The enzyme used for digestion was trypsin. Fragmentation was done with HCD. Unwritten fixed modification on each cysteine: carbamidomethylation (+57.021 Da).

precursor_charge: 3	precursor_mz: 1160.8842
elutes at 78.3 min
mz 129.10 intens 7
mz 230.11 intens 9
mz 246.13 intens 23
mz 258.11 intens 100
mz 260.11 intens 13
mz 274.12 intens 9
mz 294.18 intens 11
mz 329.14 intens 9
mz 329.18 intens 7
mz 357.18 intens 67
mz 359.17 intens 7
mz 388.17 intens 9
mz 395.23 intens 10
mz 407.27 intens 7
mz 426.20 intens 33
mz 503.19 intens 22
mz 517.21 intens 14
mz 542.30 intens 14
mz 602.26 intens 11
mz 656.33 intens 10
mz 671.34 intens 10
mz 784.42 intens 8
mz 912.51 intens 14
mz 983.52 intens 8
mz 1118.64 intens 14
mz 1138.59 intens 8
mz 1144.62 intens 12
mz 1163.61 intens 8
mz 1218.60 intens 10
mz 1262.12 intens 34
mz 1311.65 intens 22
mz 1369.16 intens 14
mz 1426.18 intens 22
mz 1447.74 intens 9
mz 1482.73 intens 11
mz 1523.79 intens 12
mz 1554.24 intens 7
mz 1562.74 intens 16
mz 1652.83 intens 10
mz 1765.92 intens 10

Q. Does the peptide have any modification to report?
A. Yes - carbamylation on the N-terminus.

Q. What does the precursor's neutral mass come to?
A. Using (m/z − 1.00728) × 3, the mass is 3479.631 Da.

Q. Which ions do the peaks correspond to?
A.
b(2): 258.11
b(3): 357.18
y(21)++: 1262.12
CL-CO internal: 246.13
y(24)++: 1426.18
y(22)++: 1311.65
CLND internal: 503.19
y(26)++: 1562.74
b(4): 517.21
y(4): 542.30
y(7): 912.51
y(23)++: 1369.16
VC internal: 260.11
y(13): 1523.79
y(2): 294.18
y(25)++: 1482.73
y(3): 395.23
y(14): 1652.83
y(20)++: 1218.60
y(15): 1765.92
y(5): 671.34
CL internal: 274.12
CLN internal: 388.17
NDV internal: 329.14
a(2): 230.11
y(19)++: 1138.59
y(6): 784.42
y(17)++: 983.52
y(1)-H2O: 129.10
VVC internal: 359.17
y(26)-NH3++: 1554.24
a(3): 329.18

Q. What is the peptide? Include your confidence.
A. (+43.01)-DVVCLNDVSCYFSLLEGGRPEDKLEFTFK
Probability correct: 0.99
Other contenders: none

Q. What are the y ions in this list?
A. y2, y3, y4, y5, y6, y7, y13, y14, y15, y17, y19, y20, y21, y22, y23, y24, y25 and y26.

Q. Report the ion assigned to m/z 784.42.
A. The m/z 784.42 peak is y(6), meaning the last 6 residues (LEFTFK), charge 1+.